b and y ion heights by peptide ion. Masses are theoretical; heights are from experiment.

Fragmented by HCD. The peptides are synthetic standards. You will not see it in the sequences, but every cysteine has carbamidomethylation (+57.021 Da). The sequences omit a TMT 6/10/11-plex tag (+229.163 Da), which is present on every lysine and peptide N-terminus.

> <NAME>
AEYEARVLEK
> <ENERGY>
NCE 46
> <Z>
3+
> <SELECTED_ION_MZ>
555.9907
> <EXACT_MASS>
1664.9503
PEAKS
> mass:430.250 intensity:1.000 assignment:b2
> mass:722.356 intensity:0.810 assignment:b4
> mass:376.276 intensity:0.620 assignment:y1
> mass:505.318 intensity:0.590 assignment:y2
> mass:593.313 intensity:0.580 assignment:b3
> mass:618.402 intensity:0.530 assignment:y3
> mass:301.207 intensity:0.380 assignment:b1
> mass:472.808 intensity:0.300 assignment:y6^2
> mass:717.471 intensity:0.260 assignment:y4
> mass:793.393 intensity:0.250 assignment:b5
> mass:475.251 intensity:0.190 assignment:b6^2
> mass:645.848 intensity:0.060 assignment:b9^2
> mass:618.861 intensity:0.050 assignment:y8^2
> mass:683.382 intensity:0.030 assignment:y9^2
> mass:437.290 intensity:0.020 assignment:y5^2
> mass:524.785 intensity:0.020 assignment:b7^2
> mass:537.329 intensity:0.020 assignment:y7^2
> mass:581.327 intensity:0.010 assignment:b8^2
END

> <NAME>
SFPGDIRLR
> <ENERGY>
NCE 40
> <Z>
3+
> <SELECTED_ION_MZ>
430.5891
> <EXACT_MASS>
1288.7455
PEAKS
> mass:279.198 intensity:1.000 assignment:y4^2
> mass:317.202 intensity:0.360 assignment:b1
> mass:464.271 intensity:0.330 assignment:b2
> mass:175.119 intensity:0.260 assignment:y1
> mass:288.203 intensity:0.210 assignment:y2
> mass:733.372 intensity:0.160 assignment:b5
> mass:413.748 intensity:0.110 assignment:y7^2
> mass:618.345 intensity:0.050 assignment:b4
> mass:222.656 intensity:0.040 assignment:y3^2
> mass:557.388 intensity:0.040 assignment:y4
> mass:826.489 intensity:0.040 assignment:y7
> mass:487.283 intensity:0.020 assignment:y8^2
> mass:729.437 intensity:0.020 assignment:y6
> mass:336.711 intensity:0.010 assignment:y5^2
> mass:444.304 intensity:0.010 assignment:y3
END

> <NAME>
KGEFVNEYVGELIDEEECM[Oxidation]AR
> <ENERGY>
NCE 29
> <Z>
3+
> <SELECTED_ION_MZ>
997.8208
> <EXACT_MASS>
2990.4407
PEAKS
> mass:631.861 intensity:1.000 assignment:b7^2
> mass:713.393 intensity:1.000 assignment:b8^2
> mass:855.959 intensity:0.699 assignment:b11^2
> mass:762.927 intensity:0.616 assignment:b9^2
> mass:912.501 intensity:0.301 assignment:b12^2
> mass:791.438 intensity:0.274 assignment:b10^2
> mass:1467.609 intensity:0.274 assignment:y12
> mass:1055.377 intensity:0.260 assignment:y8
> mass:567.340 intensity:0.219 assignment:b6^2
> mass:1168.461 intensity:0.219 assignment:y9
> mass:510.318 intensity:0.123 assignment:b5^2
> mass:940.350 intensity:0.123 assignment:y7
> mass:1026.556 intensity:0.123 assignment:b14^2
> mass:1262.714 intensity:0.123 assignment:b7
> mass:1281.545 intensity:0.123 assignment:y10
> mass:387.250 intensity:0.096 assignment:b3^2
> mass:969.043 intensity:0.096 assignment:b13^2
> mass:1425.778 intensity:0.096 assignment:b8
> mass:1566.677 intensity:0.096 assignment:y13
> mass:460.784 intensity:0.082 assignment:b4^2
> mass:1019.629 intensity:0.082 assignment:b5
> mass:175.119 intensity:0.068 assignment:y1
> mass:1524.846 intensity:0.068 assignment:b9
> mass:682.265 intensity:0.055 assignment:y5
> mass:811.307 intensity:0.055 assignment:y6
> mass:920.561 intensity:0.055 assignment:b4
> mass:553.222 intensity:0.041 assignment:y4
> mass:1133.672 intensity:0.041 assignment:b6
> mass:246.156 intensity:0.027 assignment:y2
> mass:1091.078 intensity:0.027 assignment:b15^2
> mass:1155.599 intensity:0.027 assignment:b16^2
> mass:1220.120 intensity:0.027 assignment:b17^2
> mass:1710.910 intensity:0.027 assignment:b11
> mass:1729.741 intensity:0.027 assignment:y14
> mass:294.218 intensity:0.014 assignment:b1^2
> mass:587.428 intensity:0.014 assignment:b1
> mass:773.492 intensity:0.014 assignment:b3
END

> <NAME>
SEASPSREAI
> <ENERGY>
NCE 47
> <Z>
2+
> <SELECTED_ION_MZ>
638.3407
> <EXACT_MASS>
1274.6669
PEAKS
> mass:604.314 intensity:1.000 assignment:b4
> mass:517.282 intensity:0.630 assignment:b3
> mass:446.245 intensity:0.580 assignment:b2
> mass:317.202 intensity:0.270 assignment:b1
> mass:132.102 intensity:0.170 assignment:y1
> mass:830.437 intensity:0.150 assignment:y8
> mass:672.367 intensity:0.120 assignment:y6
> mass:788.399 intensity:0.120 assignment:b6
> mass:472.754 intensity:0.110 assignment:b7^2
> mass:203.139 intensity:0.090 assignment:y2
> mass:759.400 intensity:0.070 assignment:y7
> mass:488.283 intensity:0.050 assignment:y4
> mass:959.479 intensity:0.050 assignment:y9
> mass:537.275 intensity:0.030 assignment:b8^2
> mass:572.793 intensity:0.030 assignment:b9^2
> mass:575.315 intensity:0.030 assignment:y5
> mass:701.367 intensity:0.010 assignment:b5
END

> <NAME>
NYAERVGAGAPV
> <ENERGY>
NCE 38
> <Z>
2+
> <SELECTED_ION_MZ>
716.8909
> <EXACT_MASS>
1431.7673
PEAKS
> mass:215.139 intensity:1.000 assignment:y2
> mass:344.213 intensity:0.210 assignment:b1
> mass:609.825 intensity:0.170 assignment:b10^2
> mass:574.307 intensity:0.140 assignment:b9^2
> mass:578.314 intensity:0.110 assignment:b3
> mass:507.276 intensity:0.090 assignment:b2
> mass:707.356 intensity:0.090 assignment:b4
> mass:726.426 intensity:0.080 assignment:y8
> mass:1089.569 intensity:0.070 assignment:y11
> mass:926.505 intensity:0.060 assignment:y10
> mass:1218.643 intensity:0.060 assignment:b10
> mass:658.351 intensity:0.050 assignment:b11^2
> mass:1090.584 intensity:0.050 assignment:b8
> mass:286.176 intensity:0.030 assignment:y3
> mass:545.796 intensity:0.030 assignment:b8^2
> mass:1147.606 intensity:0.030 assignment:b9
> mass:510.277 intensity:0.020 assignment:b7^2
> mass:855.468 intensity:0.020 assignment:y9
> mass:863.457 intensity:0.010 assignment:b5
END